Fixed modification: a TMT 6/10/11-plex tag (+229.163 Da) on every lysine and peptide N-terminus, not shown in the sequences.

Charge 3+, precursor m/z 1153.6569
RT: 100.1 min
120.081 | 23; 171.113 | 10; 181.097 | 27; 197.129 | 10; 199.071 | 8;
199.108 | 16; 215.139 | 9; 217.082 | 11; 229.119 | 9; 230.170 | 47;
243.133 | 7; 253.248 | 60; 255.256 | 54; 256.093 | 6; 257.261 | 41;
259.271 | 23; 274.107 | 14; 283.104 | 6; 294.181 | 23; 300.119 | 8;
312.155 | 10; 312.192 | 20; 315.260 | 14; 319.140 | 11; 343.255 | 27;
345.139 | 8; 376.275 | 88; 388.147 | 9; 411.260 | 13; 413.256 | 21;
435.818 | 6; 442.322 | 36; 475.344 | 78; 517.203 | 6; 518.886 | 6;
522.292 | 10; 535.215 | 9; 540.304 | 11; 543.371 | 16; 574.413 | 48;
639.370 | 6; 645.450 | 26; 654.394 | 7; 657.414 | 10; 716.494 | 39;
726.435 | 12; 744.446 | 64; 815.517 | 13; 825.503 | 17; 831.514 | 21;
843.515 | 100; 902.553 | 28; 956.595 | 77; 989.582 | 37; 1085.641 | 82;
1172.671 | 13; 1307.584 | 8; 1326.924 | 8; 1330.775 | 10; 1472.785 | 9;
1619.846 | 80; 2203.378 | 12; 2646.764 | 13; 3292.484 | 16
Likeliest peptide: IVTGGSVLESEGNFVVPTIVEISADAAVVK, probability 0.99
PTMs: only the fixed ones
Theoretical neutral mass: 3457.9325 Da
Precursor error: +4.7 ppm
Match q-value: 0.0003
Matched peaks: 843.515: b(7), 376.275: y(1), 1085.641: b(9), 1619.846: b(14), 475.344: y(2), 956.595: b(8), 744.446: b(6), 574.413: y(3), 230.170: whole tag, 716.494: y(5), 989.582: y(8), 442.322: b(2), 902.553: y(7), 181.097: internal PT-H2O, 343.255: b(1), 645.450: y(4), 294.181: internal PTI-H2O, 120.081: imm(F), 831.514: y(6), 312.192: internal PTI, 825.503: b(7)-H2O, 199.108: internal PT, 543.371: b(3), 315.260: a(1), 815.517: a(7), 411.260: internal VPTI, 1172.671: b(10), 726.435: b(6)-H2O, 217.082: internal ES, 540.304: internal PTIVE, 319.140: internal GNF, 171.113: internal AV, 657.414: b(5), 1330.775: y(11), 197.129: internal VP, 229.119: internal VE, 1472.785: b(13), 215.139: internal TI, 388.147: internal SEGN, 199.071: internal ES-H2O, 345.139: internal SADA, 243.133: internal LE

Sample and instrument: Sample organism: Lathyrus oleraceus subsp. oleraceus. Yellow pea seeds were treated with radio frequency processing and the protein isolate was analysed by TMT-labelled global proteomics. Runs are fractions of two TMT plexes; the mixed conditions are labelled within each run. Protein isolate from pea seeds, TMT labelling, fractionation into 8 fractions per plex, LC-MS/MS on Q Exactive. The sample: material: seed protein isolate. Digestion was done with trypsin. The measurements were made on Q Exactive.